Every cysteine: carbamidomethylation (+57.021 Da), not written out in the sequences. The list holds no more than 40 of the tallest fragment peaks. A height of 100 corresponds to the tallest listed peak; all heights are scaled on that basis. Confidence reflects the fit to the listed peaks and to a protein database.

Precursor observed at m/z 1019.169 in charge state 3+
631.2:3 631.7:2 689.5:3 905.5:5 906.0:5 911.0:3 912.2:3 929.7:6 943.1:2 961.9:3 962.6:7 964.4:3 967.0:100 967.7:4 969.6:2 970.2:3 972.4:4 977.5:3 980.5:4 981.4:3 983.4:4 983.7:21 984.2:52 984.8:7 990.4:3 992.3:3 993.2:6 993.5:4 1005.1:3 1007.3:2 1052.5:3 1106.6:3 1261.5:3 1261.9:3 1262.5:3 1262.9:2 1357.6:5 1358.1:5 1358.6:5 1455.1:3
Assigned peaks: {"964.4": "y9", "1261.5": "y12", "1357.6": "y26^2+"}
Plausible peptides:
#1 LGVAPSKNDGFSLTSGDFPSLGAEKDTSEK selected as M+1	0.55
Neutral mass: 3054.485 Da (M+1 peak)

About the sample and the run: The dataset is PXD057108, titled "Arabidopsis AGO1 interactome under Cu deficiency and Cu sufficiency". Species of origin: Arabidopsis thaliana. Recorded for this sample: strain: Col-0; material: seedlings; time: 12 days growth; extract: Strep-Tactin affinity purification of TST-AGO1 complexes. The proteins were cleaved with trypsin. Setup: Orbitrap Fusion, CID. Expect fragment mass errors of up to 0.5 m/z.